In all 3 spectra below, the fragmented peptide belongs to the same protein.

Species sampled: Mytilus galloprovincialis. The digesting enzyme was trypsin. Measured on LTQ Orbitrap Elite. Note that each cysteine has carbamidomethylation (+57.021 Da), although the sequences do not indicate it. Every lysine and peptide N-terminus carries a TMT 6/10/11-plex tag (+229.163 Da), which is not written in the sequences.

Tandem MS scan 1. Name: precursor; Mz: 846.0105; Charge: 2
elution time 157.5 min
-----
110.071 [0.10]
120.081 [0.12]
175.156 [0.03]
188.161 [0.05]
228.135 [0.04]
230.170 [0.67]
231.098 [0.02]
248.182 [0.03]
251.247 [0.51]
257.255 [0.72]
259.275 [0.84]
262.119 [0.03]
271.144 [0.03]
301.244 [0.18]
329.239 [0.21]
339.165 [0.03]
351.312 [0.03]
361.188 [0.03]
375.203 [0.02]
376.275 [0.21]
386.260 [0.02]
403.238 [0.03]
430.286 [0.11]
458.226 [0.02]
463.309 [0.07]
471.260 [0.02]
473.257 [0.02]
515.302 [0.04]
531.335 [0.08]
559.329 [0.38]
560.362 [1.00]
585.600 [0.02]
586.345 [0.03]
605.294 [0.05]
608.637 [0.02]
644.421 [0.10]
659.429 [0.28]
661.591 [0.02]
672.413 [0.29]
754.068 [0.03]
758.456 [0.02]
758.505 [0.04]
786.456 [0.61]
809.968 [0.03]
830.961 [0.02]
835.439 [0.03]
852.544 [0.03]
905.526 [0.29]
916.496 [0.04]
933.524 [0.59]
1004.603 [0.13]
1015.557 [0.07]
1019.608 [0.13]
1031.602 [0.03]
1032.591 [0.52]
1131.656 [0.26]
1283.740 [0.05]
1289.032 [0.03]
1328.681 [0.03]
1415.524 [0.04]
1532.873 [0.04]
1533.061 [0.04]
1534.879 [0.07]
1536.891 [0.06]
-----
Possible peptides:
  VTELNFVVPSK (confident)
Annotated peaks: 560.362 is y3 | 230.170 is cleaved tag | 786.456 is b5 | 933.524 is b6 | 1032.591 is b7 | 559.329 is b3 | 905.526 is a6 | 672.413 is b4 | 659.429 is y4 | 1131.656 is b8 | 329.239 is b1 | 376.275 is y1 | 301.244 is a1 | 1004.603 is a7 | 1019.608 is y7 | 120.081 is immonium F | 430.286 is b2 | 644.421 is a4 | 531.335 is a3 | 463.309 is y2 | 1015.557 is b7-17 | 228.135 is internal LN | 916.496 is b6-17 | 262.119 is internal NF | 361.188 is internal NFV | 758.456 is a5 | 231.098 is internal TE | 375.203 is internal LNF | 458.226 is internal TELN

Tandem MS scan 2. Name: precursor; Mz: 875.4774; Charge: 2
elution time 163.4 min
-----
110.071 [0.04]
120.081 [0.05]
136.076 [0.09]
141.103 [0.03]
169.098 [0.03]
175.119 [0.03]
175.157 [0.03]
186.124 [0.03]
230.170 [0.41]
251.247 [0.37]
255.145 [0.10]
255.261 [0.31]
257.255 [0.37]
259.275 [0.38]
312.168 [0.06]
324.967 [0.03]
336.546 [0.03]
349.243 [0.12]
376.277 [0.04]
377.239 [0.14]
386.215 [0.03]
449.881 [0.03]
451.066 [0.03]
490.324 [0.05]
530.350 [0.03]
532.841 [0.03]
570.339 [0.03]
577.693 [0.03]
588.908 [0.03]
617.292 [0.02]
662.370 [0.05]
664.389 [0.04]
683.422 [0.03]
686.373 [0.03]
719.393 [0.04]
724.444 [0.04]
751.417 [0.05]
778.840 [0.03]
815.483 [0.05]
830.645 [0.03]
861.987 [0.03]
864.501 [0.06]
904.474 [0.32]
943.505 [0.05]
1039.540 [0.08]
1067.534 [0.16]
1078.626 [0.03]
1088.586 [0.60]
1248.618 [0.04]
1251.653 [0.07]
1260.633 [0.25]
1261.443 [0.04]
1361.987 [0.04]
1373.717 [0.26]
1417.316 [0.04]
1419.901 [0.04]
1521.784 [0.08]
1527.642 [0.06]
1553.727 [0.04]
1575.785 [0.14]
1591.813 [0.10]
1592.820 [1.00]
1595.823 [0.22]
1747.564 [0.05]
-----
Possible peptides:
  FLGDGANYIALGGPR (confident)
Annotated peaks: 1088.586 is y11 | 230.170 is cleaved tag | 904.474 is b7 | 1373.717 is y14 | 1260.633 is y13 | 1067.534 is b8 | 377.239 is b1 | 349.243 is a1 | 255.145 is y2-17 | 136.076 is immonium Y | 1039.540 is a8 | 1251.653 is b10 | 312.168 is y3-17 | 490.324 is b2 | 943.505 is y9-17 | 662.370 is b4 | 120.081 is immonium F | 719.393 is b5 | 683.422 is y7 | 570.339 is y6 | 175.119 is y1 | 386.215 is y4

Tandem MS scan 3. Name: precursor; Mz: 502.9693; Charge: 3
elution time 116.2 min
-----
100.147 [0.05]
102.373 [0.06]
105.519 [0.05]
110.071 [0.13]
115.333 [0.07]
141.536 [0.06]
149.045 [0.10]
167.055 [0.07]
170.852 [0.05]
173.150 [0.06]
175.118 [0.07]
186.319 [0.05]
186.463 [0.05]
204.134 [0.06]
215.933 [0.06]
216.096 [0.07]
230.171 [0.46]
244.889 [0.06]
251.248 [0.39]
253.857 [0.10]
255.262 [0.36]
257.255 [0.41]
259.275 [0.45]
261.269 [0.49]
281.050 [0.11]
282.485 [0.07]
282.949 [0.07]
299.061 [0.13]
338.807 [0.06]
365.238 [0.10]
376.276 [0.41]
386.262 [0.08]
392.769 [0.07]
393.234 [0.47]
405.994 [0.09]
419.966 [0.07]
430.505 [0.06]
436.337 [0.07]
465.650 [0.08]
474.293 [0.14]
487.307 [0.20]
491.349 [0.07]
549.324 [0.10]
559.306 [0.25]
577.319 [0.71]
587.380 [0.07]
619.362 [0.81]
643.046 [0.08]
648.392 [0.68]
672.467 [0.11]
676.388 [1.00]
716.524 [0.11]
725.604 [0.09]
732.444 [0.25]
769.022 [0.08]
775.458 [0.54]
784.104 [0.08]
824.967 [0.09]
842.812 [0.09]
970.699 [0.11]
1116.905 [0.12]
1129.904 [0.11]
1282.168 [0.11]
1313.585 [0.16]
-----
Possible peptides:
  YPSVVIDQK (confident)
Annotated peaks: 676.388 is b4 | 619.362 is y3 | 577.319 is b3 | 648.392 is a4 | 775.458 is b5 | 393.234 is b1 | 230.171 is cleaved tag | 376.276 is y1 | 732.444 is y4 | 559.306 is b3-18 | 487.307 is y2-17 | 549.324 is a3 | 365.238 is a1

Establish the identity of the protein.
Integrin alpha 9 (MGAL_10B013679, A0A8B6HJY6).

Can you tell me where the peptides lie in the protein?
FLGDGANYIALGGPR (258-272), YPSVVIDQK (729-737), VTELNFVVPSK (742-752).

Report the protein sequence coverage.
Covered: 35 of 968 residues = 4%.